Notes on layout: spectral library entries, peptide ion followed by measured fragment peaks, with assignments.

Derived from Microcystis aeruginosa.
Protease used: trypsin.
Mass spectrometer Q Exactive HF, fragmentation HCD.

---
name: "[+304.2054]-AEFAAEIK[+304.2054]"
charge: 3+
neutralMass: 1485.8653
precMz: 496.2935
m_z: [102.055, 136.075, 139.086, 141.093, 141.102, 143.082, 143.101, 145.100, 145.110, 147.109, 149.116, 153.107, 160.087, 162.095, 163.098, 163.110, 165.118, 166.101, 169.695, 173.092, 173.233, 175.119, 177.117, 187.125, 197.127, 201.086, 201.183, 202.216, 202.509, 203.183, 205.190, 215.121, 219.193, 221.193, 245.336, 305.210, 323.219, 344.325, 376.247, 418.293, 451.315, 477.291, 505.288, 522.349, 531.377, 564.398, 624.367, 652.356, 687.368, 689.394, 723.392, 788.716, 794.422, 848.481, 923.477, 1238.498]
ab: [24, 5, 4, 15, 14, 5, 23, 8, 8, 21, 5, 5, 19, 9, 56, 6, 9, 41, 4, 4, 4, 18, 15, 4, 4, 15, 71, 6, 4, 26, 9, 5, 45, 7, 7, 22, 6, 4, 30, 16, 100, 5, 65, 6, 4, 28, 16, 54, 5, 5, 34, 4, 19, 5, 7, 4]
assignment: ["E immonium", null, null, null, null, null, null, null, null, null, null, null, null, null, null, null, null, null, null, null, null, null, null, null, null, null, null, null, null, null, null, null, null, null, null, "intact tag", null, null, "b1", null, "y1", "a2", "b2", null, null, "y2", "a3", "b3", null, null, "b4", null, "b5", null, "b6", null]
Posterior probability: 99%

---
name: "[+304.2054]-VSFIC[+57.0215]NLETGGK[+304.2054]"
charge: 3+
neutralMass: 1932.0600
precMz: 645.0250
m_z: [102.055, 129.102, 131.081, 131.118, 133.043, 136.075, 139.087, 140.070, 141.093, 141.102, 143.100, 144.011, 145.100, 145.109, 147.109, 149.116, 153.110, 157.096, 158.092, 159.076, 159.104, 161.111, 163.110, 175.119, 183.113, 184.071, 185.092, 187.126, 188.110, 195.076, 200.139, 201.183, 203.183, 205.190, 207.112, 211.107, 213.087, 215.139, 219.193, 221.194, 223.200, 228.134, 230.059, 231.124, 235.107, 243.134, 254.671, 258.054, 261.157, 274.121, 275.081, 289.161, 290.153, 304.223, 305.208, 310.687, 319.691, 324.700, 326.115, 330.181, 343.142, 347.174, 376.235, 376.282, 388.165, 403.274, 404.277, 410.745, 418.294, 430.210, 451.314, 463.313, 472.185, 473.299, 491.309, 508.336, 565.357, 569.812, 592.369, 608.369, 610.381, 620.368, 637.376, 638.377, 665.401, 666.404, 723.468, 750.467, 751.461, 777.434, 795.448, 799.367, 820.481, 883.491, 911.490, 934.517, 985.450, 997.537, 1025.533, 1138.611]
ab: [12, 6, 7, 4, 51, 6, 13, 4, 21, 5, 31, 4, 12, 23, 21, 14, 3, 4, 4, 9, 5, 8, 4, 8, 13, 6, 5, 4, 6, 8, 13, 58, 32, 16, 5, 5, 9, 4, 49, 27, 15, 6, 8, 4, 7, 8, 4, 9, 4, 5, 43, 15, 5, 6, 31, 16, 5, 4, 5, 4, 15, 8, 10, 10, 15, 5, 96, 7, 6, 8, 37, 4, 5, 30, 39, 43, 60, 12, 7, 4, 22, 44, 6, 100, 4, 62, 10, 5, 60, 14, 24, 4, 20, 5, 19, 4, 6, 6, 40, 4]
assignment: ["E immonium", null, "internal-TG-28", null, "C(cam) immonium", null, null, null, null, null, null, null, null, null, null, null, null, null, null, "internal-TG", null, null, null, null, null, null, null, null, null, null, "internal-NL-28", null, null, null, "internal-SF-28", null, null, "internal-LE-28", null, null, null, "internal-NL", null, null, "internal-SF", "internal-LE", "y2(2+)", null, "internal-FI", "internal-IC[+57.0215]", "internal-C[+57.0215]N", null, null, null, "intact tag", null, null, "y4-18(2+)", null, null, null, null, null, "a1", "internal-IC[+57.0215]N", null, "b1", null, null, null, "y1", "a2", null, "b2-18", "b2", "y2", "y3", null, null, null, "a3", "b3-18", null, "b3", null, "y4", "a4", null, "b4", "y5-18", "y5", null, null, "a5", "b5", null, null, "a6", "b6", "b7"]
Posterior probability: 99%

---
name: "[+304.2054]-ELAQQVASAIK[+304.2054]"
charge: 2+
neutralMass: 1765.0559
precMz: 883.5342
m_z: [101.071, 101.088, 103.088, 129.102, 136.076, 139.087, 141.093, 141.102, 143.100, 143.109, 145.100, 145.110, 147.109, 149.116, 157.097, 159.104, 160.088, 161.111, 163.098, 163.111, 165.118, 166.102, 175.119, 188.111, 188.150, 200.103, 201.183, 203.183, 205.190, 215.121, 219.193, 221.194, 223.201, 233.131, 251.142, 255.085, 257.124, 304.225, 305.209, 328.162, 339.165, 364.226, 373.720, 376.245, 400.190, 404.277, 406.256, 410.204, 418.294, 427.231, 433.259, 434.252, 437.750, 450.314, 451.315, 487.281, 504.285, 508.336, 517.360, 519.341, 533.319, 546.348, 547.336, 564.399, 588.896, 590.376, 618.373, 635.431, 718.437, 722.472, 723.466, 746.431, 763.461, 793.503, 846.495, 874.491, 892.570, 945.555, 956.527, 973.557, 1003.604, 1044.599, 1113.622, 1114.608, 1131.636, 1148.679, 1184.655, 1202.675, 1203.662, 1219.729, 1220.712, 1298.709, 1315.764, 1316.736, 1332.816, 1444.818, 1461.854, 1463.837, 1464.819, 1547.845]
ab: [5, 3, 3, 4, 4, 11, 20, 12, 27, 7, 22, 23, 32, 11, 4, 7, 5, 11, 7, 9, 5, 3, 5, 7, 3, 3, 100, 40, 21, 4, 55, 20, 10, 7, 7, 5, 4, 4, 21, 3, 3, 4, 3, 3, 3, 5, 7, 3, 17, 3, 8, 91, 8, 3, 69, 8, 3, 3, 4, 13, 4, 3, 41, 19, 3, 4, 37, 10, 4, 12, 3, 27, 8, 16, 6, 44, 10, 3, 3, 21, 4, 12, 7, 4, 10, 4, 10, 6, 4, 6, 3, 3, 6, 3, 5, 4, 16, 6, 3, 3]
assignment: ["Q immonium", null, null, null, null, null, null, null, null, null, null, null, null, null, null, null, null, null, null, null, null, null, null, null, null, "internal-AQ", null, null, null, null, null, null, null, null, null, null, "internal-QQ", null, "intact tag", "internal-AQQ", null, null, null, null, null, null, "a1", null, null, "internal-AQQV", null, "b1", null, null, "y1", null, null, null, null, "a2", null, null, "b2", "y2", null, "a3", "b3", "y3", "a4", "y4", null, "b4", null, "y5", "a5", "b5", "y6", null, "b6-17", "b6", "y7-17", "b7", "b8-18", "b8-17", "b8", "y8", "b9-18", "b9", null, "y9", null, "b10-17", "b10", null, "y10", null, null, null, null, null]
Posterior probability: 99%

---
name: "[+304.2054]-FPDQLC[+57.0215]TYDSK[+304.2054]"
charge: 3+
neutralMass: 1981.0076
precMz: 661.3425
m_z: [101.071, 102.055, 104.053, 129.102, 133.043, 136.076, 139.087, 141.093, 141.103, 143.100, 145.100, 145.110, 147.109, 149.116, 158.093, 159.104, 160.088, 161.111, 162.095, 163.098, 163.111, 165.118, 166.102, 175.119, 181.097, 187.108, 188.110, 197.129, 201.123, 201.183, 203.184, 205.190, 213.087, 215.121, 219.193, 221.194, 223.201, 229.117, 230.113, 233.131, 237.123, 259.093, 260.106, 295.139, 304.228, 305.209, 313.150, 341.146, 362.230, 374.233, 376.246, 392.242, 404.278, 418.295, 419.251, 424.286, 444.192, 451.316, 452.274, 468.274, 487.317, 488.265, 504.340, 505.329, 508.340, 532.337, 538.348, 548.369, 552.362, 555.226, 561.313, 564.400, 572.252, 576.366, 579.375, 581.361, 609.386, 633.383, 651.429, 652.855, 653.372, 664.358, 680.422, 690.407, 694.444, 712.427, 730.436, 734.434, 766.457, 792.417, 844.480, 847.505, 879.544, 975.519, 1016.529, 1018.535, 1020.544, 1077.563, 1103.579, 1191.610]
ab: [22, 9, 29, 8, 12, 32, 14, 26, 14, 39, 26, 30, 36, 15, 6, 12, 12, 13, 8, 18, 12, 6, 9, 34, 6, 7, 9, 9, 9, 100, 41, 23, 13, 7, 76, 31, 18, 9, 7, 7, 8, 13, 7, 11, 7, 39, 15, 18, 7, 7, 11, 11, 10, 9, 64, 12, 8, 88, 60, 8, 7, 16, 26, 16, 16, 85, 38, 8, 48, 6, 8, 7, 8, 6, 9, 8, 13, 17, 16, 7, 15, 11, 13, 9, 9, 7, 10, 7, 22, 19, 36, 10, 8, 10, 6, 10, 9, 6, 11, 6]
assignment: ["Q immonium", null, null, null, "C(cam) immonium", "Y immonium", null, null, null, null, null, null, null, null, null, null, null, null, null, null, null, null, null, null, null, null, null, null, null, null, null, null, null, null, null, null, null, null, null, null, null, null, null, null, null, "intact tag", null, null, null, null, null, null, null, null, null, "a1", null, "y1", "b1", null, null, null, null, null, null, null, "y2", null, null, null, null, null, null, null, null, null, null, null, null, null, "y3", "b3", null, null, null, null, null, null, null, "b4", null, null, null, null, null, null, null, null, null, null]
Posterior probability: 98%